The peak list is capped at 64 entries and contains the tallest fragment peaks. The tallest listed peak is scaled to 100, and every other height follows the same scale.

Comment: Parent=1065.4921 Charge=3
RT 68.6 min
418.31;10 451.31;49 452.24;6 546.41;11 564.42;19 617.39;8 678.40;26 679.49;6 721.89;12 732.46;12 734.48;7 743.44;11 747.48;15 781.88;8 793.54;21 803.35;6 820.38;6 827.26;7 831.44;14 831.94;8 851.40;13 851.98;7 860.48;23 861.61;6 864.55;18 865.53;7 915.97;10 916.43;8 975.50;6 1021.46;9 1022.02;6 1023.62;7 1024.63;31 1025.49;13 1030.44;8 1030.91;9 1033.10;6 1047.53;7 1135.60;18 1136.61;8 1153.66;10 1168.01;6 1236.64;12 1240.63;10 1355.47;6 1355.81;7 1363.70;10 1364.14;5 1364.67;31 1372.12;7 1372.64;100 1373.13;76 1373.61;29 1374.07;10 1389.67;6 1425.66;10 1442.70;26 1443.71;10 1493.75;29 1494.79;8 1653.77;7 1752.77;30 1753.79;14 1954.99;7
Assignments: b1 418.31, y1 451.31, y1 iso1 452.24, b2 546.41, y2 564.42, b3 617.39, y3 or y9^2+ 678.40, y10^2+ 721.89, b4 732.46, b10^2+ 747.48, y4 793.54, b11^2+ 827.26, y12^2+ 851.40, b5 860.48, b5 iso1 861.61, y5 864.55, y5 iso1 865.53, y13^2+ 915.97, b6 975.50, b15^2+ or y15-H2O^2+ 1021.46, y6 1024.63, y6 iso1 1025.49, y15^2+ 1030.91, b7 1135.60, y7 1153.66, y17^2+ 1168.01, b8 1236.64, y8 1240.63, y9 1355.81, b21-H2O^2+ 1363.70, b9 1364.67, b21^2+ 1372.64, y10-NH3 1425.66, y10 1442.70, y10 iso1 1443.71, b10 1493.75, b10 iso1 1494.79, b11 1653.77, b12 1752.77, b12 iso1 1753.79, b14 1954.99
Top candidate: (+304.21)-LQADQN(+0.98)C(+57.02)TQEC(+57.02)VSDSEC(+57.02)ADNLK(+304.21) (confidence 85%); alternatively (+304.21)-LQADQ(+0.98)NC(+57.02)TQEC(+57.02)VSDSEC(+57.02)ADNLK(+304.21) (confidence 10%)
Positional isomers that this scan does not fully resolve.
Mods: a TMTpro tag on the N-terminus, deamidation on N6, carbamidomethylation on C7, carbamidomethylation on C11, carbamidomethylation on C17 and a TMTpro tag on K22; Formula: C115[13C]14H210N32[15N]4O51S3; Share of listed intensity explained: 72%; Cleavages seen: 20 of 21; Taxon: Macaca mulatta; Observed mass: 3193.454 Da; Stretches of unproven order: D19-N20

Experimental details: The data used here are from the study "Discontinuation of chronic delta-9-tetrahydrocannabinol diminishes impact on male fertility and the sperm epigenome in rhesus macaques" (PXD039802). Taxon: Macaca mulatta. Recorded for this sample: run type: fraction series; material: seminal fluid; mixed conditions: pre-THC, moderate THC, heavy THC and post-discontinuation samples plus pooled reference. The proteins were cleaved with trypsin. Acquisition was done on Orbitrap Fusion. Fragment masses are of low resolution, good to about 0.5 m/z.